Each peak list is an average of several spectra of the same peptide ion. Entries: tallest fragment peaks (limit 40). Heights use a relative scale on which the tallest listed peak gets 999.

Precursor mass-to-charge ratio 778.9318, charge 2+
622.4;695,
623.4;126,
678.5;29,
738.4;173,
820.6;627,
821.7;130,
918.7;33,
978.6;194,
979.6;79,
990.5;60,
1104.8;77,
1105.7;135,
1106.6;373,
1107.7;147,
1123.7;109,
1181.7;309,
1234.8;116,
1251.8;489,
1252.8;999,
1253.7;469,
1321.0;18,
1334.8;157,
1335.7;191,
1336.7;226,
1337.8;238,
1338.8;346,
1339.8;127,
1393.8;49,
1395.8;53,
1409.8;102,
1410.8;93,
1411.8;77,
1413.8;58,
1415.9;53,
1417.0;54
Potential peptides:
- (+304.21)-AMDDAGLQK(+304.21) (highly likely)
Modified residues: an iTRAQ 8-plex tag on the N-terminus and an iTRAQ 8-plex tag on K9 | Calculated mass: 1555.8490 Da | Matched intensity: 38%
Peak assignments: y5 = 820.6, y8 = 1181.7, b3 = 622.4, b7 = 978.6, b8 = 1106.6, y6-NH3 = 918.7, b3 13C = 623.4, y5 13C = 821.7, b7 13C = 979.6, b8 13C = 1107.7

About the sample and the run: Sample species: Arabidopsis thaliana. Which fragmentation method? CID. The fragment scans are low resolution (about ±0.5 m/z).